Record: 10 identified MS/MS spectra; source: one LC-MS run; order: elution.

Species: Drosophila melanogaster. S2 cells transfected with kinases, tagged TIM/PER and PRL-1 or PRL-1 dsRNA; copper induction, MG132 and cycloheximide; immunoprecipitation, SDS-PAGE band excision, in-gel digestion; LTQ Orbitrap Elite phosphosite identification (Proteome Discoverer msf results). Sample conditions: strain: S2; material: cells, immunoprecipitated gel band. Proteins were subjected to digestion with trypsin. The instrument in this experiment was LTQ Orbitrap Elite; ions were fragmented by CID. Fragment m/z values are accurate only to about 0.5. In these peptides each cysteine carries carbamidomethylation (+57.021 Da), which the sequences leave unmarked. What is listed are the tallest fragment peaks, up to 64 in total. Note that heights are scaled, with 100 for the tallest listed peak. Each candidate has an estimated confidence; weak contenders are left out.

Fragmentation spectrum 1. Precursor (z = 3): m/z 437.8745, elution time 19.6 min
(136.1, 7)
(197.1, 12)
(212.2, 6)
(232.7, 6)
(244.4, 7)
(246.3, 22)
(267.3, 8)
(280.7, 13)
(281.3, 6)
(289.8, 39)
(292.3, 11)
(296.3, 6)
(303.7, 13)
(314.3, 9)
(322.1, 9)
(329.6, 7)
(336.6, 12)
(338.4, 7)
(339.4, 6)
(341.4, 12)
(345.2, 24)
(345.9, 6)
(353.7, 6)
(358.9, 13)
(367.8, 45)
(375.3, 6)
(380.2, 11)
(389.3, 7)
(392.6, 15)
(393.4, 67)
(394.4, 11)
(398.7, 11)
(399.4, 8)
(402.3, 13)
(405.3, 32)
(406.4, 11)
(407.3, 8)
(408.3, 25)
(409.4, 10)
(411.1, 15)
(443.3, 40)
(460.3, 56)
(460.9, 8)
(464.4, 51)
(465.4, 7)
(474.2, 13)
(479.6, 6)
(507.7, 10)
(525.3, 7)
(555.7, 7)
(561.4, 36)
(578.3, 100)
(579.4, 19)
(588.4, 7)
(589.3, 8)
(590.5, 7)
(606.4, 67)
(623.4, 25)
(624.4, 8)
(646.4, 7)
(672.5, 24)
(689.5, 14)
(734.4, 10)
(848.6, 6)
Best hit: KGQEYQNAM(+15.99)AR
Probability: 0.99
Alternative assignments: none in contention
Calculated monoisotopic mass: 1310.6037 Da | Share of listed intensity explained: 55% | Stretches of unproven order: K1-Q3, A10-R11
Marked peaks:
Y immonium: 136.1
y2+: 246.3
y5++: 289.8
b3-H2O+: 296.3
b5++: 303.7
b3+: 314.3
y6++: 353.7
b6-H2O++: 358.9
b6++: 367.8
y3-H2O+: 375.3
y3+: 393.4
y3+ isotope: 394.4
b4+: 443.3
b8++: 460.3
y4+: 464.4
y4+ isotope: 465.4
y5+: 578.3
y5+ isotope: 579.4
b5-H2O+: 588.4
b5+: 606.4
b6+: 734.4
b7+: 848.6

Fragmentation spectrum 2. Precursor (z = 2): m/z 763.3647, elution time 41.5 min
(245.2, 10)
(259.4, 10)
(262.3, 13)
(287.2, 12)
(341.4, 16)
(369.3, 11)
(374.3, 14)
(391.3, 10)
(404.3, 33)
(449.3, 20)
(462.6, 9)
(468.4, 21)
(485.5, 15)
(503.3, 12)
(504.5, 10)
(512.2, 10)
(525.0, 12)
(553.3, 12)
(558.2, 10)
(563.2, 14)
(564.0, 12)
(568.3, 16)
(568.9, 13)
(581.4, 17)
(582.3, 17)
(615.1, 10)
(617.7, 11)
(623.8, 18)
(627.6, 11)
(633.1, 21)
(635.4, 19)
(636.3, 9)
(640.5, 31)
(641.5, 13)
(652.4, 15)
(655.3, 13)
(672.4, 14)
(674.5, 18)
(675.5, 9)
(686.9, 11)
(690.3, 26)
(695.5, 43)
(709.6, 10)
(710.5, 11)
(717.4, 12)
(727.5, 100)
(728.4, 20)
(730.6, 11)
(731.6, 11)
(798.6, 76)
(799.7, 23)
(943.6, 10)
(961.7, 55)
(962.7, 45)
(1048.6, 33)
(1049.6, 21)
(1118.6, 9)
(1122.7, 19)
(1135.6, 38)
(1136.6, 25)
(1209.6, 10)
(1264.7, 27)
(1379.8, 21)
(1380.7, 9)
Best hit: FNESSYASHVSAVK
Probability: 0.99
Alternative assignments: none in contention
Calculated monoisotopic mass: 1524.7209 Da | Share of listed intensity explained: 55% | Stretches of unproven order: F1-N2, H9-V10, A12-V13
Marked peaks:
b2-NH3+: 245.2
b2+: 262.3
b3-NH3+: 374.3
b3+: 391.3
y4+: 404.3
y5+ or b9-H2O++: 503.3
y10++: 525.0
y12++: 633.1
y6+: 640.5
y6+ isotope: 641.5
b6-H2O+ or y7-NH3+: 710.5
y7+: 727.5
b6+: 728.4
y8+: 798.6
y8+ isotope: 799.7
y9-H2O+: 943.6
y9+: 961.7
y10+: 1048.6
y10+ isotope: 1049.6
y11-NH3+: 1118.6
b10+: 1122.7
y11+: 1135.6
y11+ isotope: 1136.6
b11+: 1209.6
y12+: 1264.7
b13+: 1379.8
b13+ isotope: 1380.7

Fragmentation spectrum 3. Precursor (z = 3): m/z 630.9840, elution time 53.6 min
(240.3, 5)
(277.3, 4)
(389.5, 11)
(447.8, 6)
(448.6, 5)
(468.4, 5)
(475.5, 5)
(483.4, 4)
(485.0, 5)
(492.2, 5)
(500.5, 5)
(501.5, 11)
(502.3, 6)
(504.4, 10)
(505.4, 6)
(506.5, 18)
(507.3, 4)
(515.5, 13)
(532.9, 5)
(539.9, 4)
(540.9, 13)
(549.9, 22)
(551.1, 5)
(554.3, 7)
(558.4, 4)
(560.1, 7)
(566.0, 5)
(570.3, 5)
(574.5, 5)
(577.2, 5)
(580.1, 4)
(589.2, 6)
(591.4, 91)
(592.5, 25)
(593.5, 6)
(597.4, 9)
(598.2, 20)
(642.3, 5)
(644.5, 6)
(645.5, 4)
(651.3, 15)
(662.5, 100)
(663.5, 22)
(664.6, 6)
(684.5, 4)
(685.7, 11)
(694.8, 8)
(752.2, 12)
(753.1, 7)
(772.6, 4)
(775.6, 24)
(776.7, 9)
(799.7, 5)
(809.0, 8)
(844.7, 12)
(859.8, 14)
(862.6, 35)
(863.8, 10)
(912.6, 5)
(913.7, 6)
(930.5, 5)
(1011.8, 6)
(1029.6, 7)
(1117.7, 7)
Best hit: EKELNSDNVSLASDLTR
Probability: 0.99
Alternative assignments: none in contention
Calculated monoisotopic mass: 1889.9330 Da | Share of listed intensity explained: 63% | Stretches of unproven order: E1-L4, N5-N8, L15-R17
Marked peaks:
b2-H2O+: 240.3
y3+: 389.5
b4-NH3+: 483.4
b4+: 500.5
y4+: 504.4
b9-H2O++: 506.5
b9++: 515.5
b10-H2O++: 549.9
y5+: 591.4
y5+ isotope: 592.5
b5-NH3+: 597.4
y6-H2O+: 644.5
y6+: 662.5
y6+ isotope: 663.5
b6-NH3+: 684.5
b13-H2O++: 685.7
b14++: 752.2
y7+: 775.6
y7+ isotope: 776.7
y8+: 862.6
y8+ isotope: 863.8
b8-H2O+: 912.6
b8+: 930.5
b9+: 1029.6

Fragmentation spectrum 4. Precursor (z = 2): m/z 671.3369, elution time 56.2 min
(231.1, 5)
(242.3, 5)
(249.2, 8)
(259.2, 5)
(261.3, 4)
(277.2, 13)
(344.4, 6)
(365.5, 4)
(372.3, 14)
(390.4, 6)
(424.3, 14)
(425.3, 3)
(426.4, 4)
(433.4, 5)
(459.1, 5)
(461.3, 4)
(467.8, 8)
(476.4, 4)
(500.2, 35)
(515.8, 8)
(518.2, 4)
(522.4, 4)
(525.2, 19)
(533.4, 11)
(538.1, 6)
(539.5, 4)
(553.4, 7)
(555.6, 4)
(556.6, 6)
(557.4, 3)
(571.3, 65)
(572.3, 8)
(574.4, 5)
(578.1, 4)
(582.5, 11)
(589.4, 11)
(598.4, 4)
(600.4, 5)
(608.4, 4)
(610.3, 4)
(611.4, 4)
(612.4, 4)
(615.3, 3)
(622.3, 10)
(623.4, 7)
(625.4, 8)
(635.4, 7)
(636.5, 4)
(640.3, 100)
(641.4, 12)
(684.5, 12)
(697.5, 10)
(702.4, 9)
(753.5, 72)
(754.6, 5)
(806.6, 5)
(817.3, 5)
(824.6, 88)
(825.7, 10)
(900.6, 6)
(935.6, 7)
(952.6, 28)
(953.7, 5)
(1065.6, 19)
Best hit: EFLQAIDTYNK
Probability: 0.99
Alternative assignments: none in contention
Calculated monoisotopic mass: 1340.6612 Da | Share of listed intensity explained: 76% | Stretches of unproven order: E1-F2, N10-K11
Marked peaks:
a2+: 249.2
b2-H2O+: 259.2
y2+: 261.3
b2+: 277.2
b3-H2O+: 372.3
b3+: 390.4
y3+: 424.3
y3+ isotope: 425.3
y8-H2O++: 467.8
b4-H2O+: 500.2
y4+: 525.2
y9++: 533.4
b5-H2O+: 571.3
b5+: 589.4
y5-H2O+: 622.3
y5+: 640.3
y5+ isotope: 641.4
b6-H2O+: 684.5
b6+: 702.4
y6+: 753.5
y6+ isotope: 754.6
y7+: 824.6
y7+ isotope: 825.7
b8-H2O+: 900.6
y8-NH3+: 935.6
y8+: 952.6
y8+ isotope: 953.7
y9+: 1065.6

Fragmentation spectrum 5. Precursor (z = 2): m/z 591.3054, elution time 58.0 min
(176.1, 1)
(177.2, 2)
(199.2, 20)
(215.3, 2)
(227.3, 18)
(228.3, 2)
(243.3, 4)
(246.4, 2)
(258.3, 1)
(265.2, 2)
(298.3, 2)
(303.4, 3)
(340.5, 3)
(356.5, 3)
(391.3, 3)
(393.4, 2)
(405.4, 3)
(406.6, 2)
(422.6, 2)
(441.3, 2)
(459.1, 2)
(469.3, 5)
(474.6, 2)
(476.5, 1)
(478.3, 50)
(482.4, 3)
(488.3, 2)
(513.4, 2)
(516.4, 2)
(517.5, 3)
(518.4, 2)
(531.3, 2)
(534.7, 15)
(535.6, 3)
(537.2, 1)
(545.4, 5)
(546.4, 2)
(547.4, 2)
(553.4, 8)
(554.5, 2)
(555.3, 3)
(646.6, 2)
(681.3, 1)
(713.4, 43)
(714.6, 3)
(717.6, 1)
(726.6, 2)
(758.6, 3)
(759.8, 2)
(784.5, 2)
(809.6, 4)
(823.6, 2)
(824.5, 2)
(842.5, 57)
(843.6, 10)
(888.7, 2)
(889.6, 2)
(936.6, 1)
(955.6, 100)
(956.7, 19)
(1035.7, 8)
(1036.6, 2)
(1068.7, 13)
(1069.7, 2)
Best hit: ILIECCFVK
Probability: 0.99
Alternative assignments: none in contention
Calculated monoisotopic mass: 1180.5984 Da | Share of listed intensity explained: 79% | Stretches of unproven order: none
Marked peaks:
a2+: 199.2
b2+: 227.3
b3+: 340.5
y3+: 393.4
y7++: 478.3
y8++: 534.7
y4+: 553.4
y4+ isotope: 554.5
y5+: 713.4
y5+ isotope: 714.6
y6+: 842.5
y6+ isotope: 843.6
b7+: 936.6
y7+: 955.6
y7+ isotope: 956.7
b8+: 1035.7
b8+ isotope: 1036.6
y8+: 1068.7
y8+ isotope: 1069.7

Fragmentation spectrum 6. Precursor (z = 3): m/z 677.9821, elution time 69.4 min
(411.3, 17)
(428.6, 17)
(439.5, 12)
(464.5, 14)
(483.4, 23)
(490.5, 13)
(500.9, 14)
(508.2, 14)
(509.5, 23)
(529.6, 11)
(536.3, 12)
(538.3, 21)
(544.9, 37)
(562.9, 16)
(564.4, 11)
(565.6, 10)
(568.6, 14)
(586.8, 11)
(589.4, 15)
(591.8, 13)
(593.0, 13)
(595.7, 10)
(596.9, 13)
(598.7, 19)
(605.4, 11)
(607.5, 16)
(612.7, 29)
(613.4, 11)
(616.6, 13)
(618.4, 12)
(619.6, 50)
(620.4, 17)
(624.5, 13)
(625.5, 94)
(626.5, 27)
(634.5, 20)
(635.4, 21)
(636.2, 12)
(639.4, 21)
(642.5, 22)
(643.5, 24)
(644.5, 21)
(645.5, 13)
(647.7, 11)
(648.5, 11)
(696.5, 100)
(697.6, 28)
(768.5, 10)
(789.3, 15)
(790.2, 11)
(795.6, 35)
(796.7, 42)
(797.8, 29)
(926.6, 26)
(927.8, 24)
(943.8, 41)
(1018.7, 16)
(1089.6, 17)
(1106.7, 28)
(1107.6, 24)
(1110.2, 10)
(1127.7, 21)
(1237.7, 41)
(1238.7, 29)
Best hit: ANNLDQEYSAMVASVYEK
Probability: 0.90
Alternative assignments: none in contention
Calculated monoisotopic mass: 2030.9255 Da | Share of listed intensity explained: 49% | Stretches of unproven order: A1-E7, Y8-A10, Y16-E17
Marked peaks:
y3+: 439.5
b9-H2O++: 509.5
y4+: 538.3
b10-H2O++: 544.9
y5-H2O+: 607.5
b11++: 619.6
y11++: 624.5
y5+: 625.5
y5+ isotope: 626.5
b6-NH3+: 639.4
y6+: 696.5
y6+ isotope: 697.6
b7-NH3+: 768.5
y7+: 795.6
y8+: 926.6
b17++: 943.8
b10+: 1106.7
b10+ isotope: 1107.6
b11+: 1237.7
b11+ isotope: 1238.7

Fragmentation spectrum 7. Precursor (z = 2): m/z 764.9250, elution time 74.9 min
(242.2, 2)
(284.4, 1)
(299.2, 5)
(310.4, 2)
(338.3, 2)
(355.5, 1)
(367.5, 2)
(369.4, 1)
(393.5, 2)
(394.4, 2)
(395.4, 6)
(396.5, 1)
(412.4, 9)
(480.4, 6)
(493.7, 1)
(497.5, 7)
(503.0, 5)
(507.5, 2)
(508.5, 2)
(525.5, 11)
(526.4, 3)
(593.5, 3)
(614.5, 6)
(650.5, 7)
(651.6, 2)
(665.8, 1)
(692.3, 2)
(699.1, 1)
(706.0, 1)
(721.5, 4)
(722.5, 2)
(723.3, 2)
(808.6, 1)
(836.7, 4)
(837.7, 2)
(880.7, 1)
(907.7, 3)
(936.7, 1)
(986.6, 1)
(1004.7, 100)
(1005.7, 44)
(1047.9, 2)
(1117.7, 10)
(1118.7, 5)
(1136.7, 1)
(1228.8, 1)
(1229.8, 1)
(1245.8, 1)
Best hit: LGIQLPADAGSIFAR
Probability: 0.99
Alternative assignments: none in contention
Calculated monoisotopic mass: 1527.8409 Da | Share of listed intensity explained: 85% | Stretches of unproven order: L1-Q4, S11-I12, F13-R15
Marked peaks:
y3+: 393.5
b4-NH3+: 395.4
b4-NH3+ isotope: 396.5
b4+: 412.4
a5+: 497.5
y10++: 503.0
b5-H2O+: 507.5
b5-NH3+: 508.5
b5+: 525.5
b5+ isotope: 526.4
y5+: 593.5
y12-H2O++: 614.5
y6+: 650.5
y6+ isotope: 651.6
y7+: 721.5
y7+ isotope: 722.5
b8+: 808.6
y8+: 836.7
y8+ isotope: 837.7
y9+: 907.7
b10+: 936.7
y10+: 1004.7
y10+ isotope: 1005.7
y11+: 1117.7
y11+ isotope: 1118.7

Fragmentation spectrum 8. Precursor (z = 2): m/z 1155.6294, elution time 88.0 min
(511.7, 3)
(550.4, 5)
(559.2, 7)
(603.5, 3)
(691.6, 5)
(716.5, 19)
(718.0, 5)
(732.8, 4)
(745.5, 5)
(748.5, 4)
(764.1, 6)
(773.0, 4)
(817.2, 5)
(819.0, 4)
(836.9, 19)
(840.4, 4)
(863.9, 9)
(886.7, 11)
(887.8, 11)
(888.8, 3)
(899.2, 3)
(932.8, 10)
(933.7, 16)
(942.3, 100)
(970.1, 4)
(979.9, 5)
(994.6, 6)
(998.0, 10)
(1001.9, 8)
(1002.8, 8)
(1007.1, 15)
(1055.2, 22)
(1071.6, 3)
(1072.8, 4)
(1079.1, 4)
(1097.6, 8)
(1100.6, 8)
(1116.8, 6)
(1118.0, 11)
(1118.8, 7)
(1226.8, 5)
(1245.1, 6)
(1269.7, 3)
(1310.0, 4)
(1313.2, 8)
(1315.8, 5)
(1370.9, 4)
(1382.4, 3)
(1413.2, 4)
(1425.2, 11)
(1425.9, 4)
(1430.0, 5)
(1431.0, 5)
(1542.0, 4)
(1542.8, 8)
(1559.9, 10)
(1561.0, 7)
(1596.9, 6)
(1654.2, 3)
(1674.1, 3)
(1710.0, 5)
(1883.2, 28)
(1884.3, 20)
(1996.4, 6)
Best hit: SDLIPLLENAKDDAVLESVIR
Probability: 0.99
Alternative assignments: none in contention
Calculated monoisotopic mass: 2309.2478 Da | Share of listed intensity explained: 25% | Stretches of unproven order: S1-L6, L7-E8, A14-V15, E17-R21
Marked peaks:
y10++: 559.2
y5+: 603.5
y6+: 716.5
y15++: 836.9
b8-H2O+: 863.9
y8+: 886.7
y17-H2O++: 932.8
y9+: 1001.9
y10+: 1116.8
y11-H2O+: 1226.8
y11+: 1245.1
b12+: 1310.0
y12+: 1315.8
b13+: 1425.2
y13+: 1430.0
y13+ isotope: 1431.0
y14-NH3+: 1542.0
y15-H2O+: 1654.2

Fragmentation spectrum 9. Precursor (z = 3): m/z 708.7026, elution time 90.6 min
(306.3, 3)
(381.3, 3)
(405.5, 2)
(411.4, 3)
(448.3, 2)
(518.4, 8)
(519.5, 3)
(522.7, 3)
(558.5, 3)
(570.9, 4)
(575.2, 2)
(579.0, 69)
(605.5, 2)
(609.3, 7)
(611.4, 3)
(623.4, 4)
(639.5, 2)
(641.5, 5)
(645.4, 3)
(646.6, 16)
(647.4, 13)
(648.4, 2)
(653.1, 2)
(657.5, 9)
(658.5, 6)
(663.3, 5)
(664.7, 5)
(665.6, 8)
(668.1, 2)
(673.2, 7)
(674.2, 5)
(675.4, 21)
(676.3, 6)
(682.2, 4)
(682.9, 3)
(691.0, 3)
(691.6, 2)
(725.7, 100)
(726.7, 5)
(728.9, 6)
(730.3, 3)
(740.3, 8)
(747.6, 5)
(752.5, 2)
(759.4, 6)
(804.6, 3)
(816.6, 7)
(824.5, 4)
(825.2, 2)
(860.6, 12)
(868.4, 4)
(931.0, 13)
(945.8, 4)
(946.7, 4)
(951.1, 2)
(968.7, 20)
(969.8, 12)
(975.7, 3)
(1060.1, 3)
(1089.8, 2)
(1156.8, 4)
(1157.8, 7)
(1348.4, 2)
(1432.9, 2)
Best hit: YTPDPTPPVPNWLQLVMR
Probability: 0.99
Alternative assignments: none in contention
Calculated monoisotopic mass: 2123.0874 Da | Share of listed intensity explained: 60% | Stretches of unproven order: Y1-D4, P5-T6, P7-V9, P10-W12
Marked peaks:
y2+: 306.3
y4+: 518.4
y4+ isotope: 519.5
y9++: 579.0
y5+: 646.6
b6-H2O+: 657.5
b6+: 675.4
b6+ isotope: 676.3
y12++: 725.7
y6+: 759.4
y14++: 824.5
b15++: 860.6
b9+: 968.7
b9+ isotope: 969.8
b17++: 975.7
y9+: 1156.8

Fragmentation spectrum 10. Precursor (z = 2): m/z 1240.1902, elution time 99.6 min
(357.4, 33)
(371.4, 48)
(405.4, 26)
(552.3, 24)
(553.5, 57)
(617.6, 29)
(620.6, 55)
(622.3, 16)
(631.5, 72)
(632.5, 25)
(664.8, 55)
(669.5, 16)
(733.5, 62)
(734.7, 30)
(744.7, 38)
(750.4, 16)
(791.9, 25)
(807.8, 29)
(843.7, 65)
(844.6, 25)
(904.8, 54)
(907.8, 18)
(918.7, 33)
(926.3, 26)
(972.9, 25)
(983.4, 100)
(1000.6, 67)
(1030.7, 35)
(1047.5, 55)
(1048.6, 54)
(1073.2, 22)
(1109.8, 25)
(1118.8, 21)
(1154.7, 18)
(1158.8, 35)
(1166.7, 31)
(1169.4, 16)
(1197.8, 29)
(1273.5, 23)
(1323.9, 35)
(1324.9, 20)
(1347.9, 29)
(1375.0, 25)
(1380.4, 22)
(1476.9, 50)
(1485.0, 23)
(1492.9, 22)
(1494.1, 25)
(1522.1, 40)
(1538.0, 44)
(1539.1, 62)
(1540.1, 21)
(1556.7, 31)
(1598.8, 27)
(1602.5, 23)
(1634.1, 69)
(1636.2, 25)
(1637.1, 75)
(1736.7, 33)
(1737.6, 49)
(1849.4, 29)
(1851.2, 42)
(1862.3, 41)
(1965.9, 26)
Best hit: (-17.03)-QYLQDLVVTNHILLLILDSSAK
Probability: 0.90
Alternative assignments: none in contention
Calculated monoisotopic mass: 2478.3734 Da | Share of listed intensity explained: 27% | Stretches of unproven order: Q1-D5, T9-L14, L17-K22
Marked peaks:
b3-NH3+: 371.4
y6+: 620.6
b5+: 631.5
b5+ isotope: 632.5
y7+: 733.5
b6+: 744.7
b7+: 843.7
b7+ isotope: 844.6
a13+: 1492.9
y14+: 1538.0
b14+: 1634.1
y15+: 1637.1
y17+: 1849.4